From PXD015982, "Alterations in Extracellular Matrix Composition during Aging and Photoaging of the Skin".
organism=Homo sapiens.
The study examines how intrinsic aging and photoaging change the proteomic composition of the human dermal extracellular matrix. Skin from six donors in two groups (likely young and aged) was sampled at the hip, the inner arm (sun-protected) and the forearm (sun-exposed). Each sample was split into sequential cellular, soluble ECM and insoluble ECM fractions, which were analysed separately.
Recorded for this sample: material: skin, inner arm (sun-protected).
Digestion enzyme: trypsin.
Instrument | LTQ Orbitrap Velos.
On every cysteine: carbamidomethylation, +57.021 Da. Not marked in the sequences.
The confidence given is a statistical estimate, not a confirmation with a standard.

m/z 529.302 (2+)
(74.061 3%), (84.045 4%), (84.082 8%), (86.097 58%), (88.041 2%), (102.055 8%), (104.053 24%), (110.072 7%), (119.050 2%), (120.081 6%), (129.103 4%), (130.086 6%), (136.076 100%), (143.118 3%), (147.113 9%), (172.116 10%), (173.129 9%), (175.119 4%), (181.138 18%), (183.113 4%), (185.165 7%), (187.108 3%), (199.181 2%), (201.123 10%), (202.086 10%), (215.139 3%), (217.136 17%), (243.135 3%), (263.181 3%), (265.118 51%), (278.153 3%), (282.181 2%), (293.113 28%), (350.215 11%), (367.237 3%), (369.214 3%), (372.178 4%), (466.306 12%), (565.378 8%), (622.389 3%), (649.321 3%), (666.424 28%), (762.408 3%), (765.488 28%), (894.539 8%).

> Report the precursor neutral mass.
1056.589 Da [(m/z − 1.00728) × 2].

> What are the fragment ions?
immonium T: 74.061
immonium E-H2O: 84.045
immonium E: 102.055
immonium Y: 136.076
int. VT-CO: 173.129
y1: 181.138
int. VT-H2O: 183.113
int. VS: 187.108
int. VT: 201.123
y2-NH3: 263.181
a2: 265.118
b2: 293.113
y3-NH3: 350.215
y3: 367.237
y4: 466.306
y5: 565.378
y6: 666.424
y7: 765.488
y8: 894.539

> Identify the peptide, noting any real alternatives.
YEVTVVSVR[+6.0201]
Assignment confidence: firm

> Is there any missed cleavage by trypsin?
Missed cleavages: none.

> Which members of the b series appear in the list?
b2.